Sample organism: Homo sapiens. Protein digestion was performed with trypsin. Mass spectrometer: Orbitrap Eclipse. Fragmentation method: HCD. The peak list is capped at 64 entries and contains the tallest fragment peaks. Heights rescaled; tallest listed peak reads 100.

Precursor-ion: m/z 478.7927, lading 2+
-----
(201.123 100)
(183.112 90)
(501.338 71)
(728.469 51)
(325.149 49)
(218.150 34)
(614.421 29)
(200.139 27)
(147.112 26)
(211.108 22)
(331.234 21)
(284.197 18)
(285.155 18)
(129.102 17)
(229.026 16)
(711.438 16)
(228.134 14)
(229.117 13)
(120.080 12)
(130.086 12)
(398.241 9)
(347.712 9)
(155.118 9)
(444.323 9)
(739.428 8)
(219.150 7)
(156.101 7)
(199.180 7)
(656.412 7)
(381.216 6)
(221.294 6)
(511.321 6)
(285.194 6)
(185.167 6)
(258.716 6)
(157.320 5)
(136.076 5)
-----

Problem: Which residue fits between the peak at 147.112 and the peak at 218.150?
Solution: Observed difference: 71.038. Matching residue: alanine (A). Residue mass: 71.037.

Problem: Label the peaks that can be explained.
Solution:
147.11,y1 +K
218.15,y2 +A
331.23,y3 +L
444.32,y4 +L
501.34,y5 +G
614.42,y6 +L
728.47,y7 +N
229.12,b2 +EV
739.43,b7
129.10,y1-H2O
130.09,y1-NH3
200.14,y2-H2O
711.44,y7-NH3
211.11,b2-H2O
325.15,b3-H2O
201.12,a2
228.13,internal NL
284.20,internal LGL
285.16,internal NLG
398.24,internal NLGL

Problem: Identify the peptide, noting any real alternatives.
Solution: EVNLGLLAK
Estimated confidence: 99%

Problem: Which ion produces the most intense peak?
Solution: Peak m/z 201.123 -> a2: the first 2 residues (EV), charge 1+, minus CO.

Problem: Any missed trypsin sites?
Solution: There are none.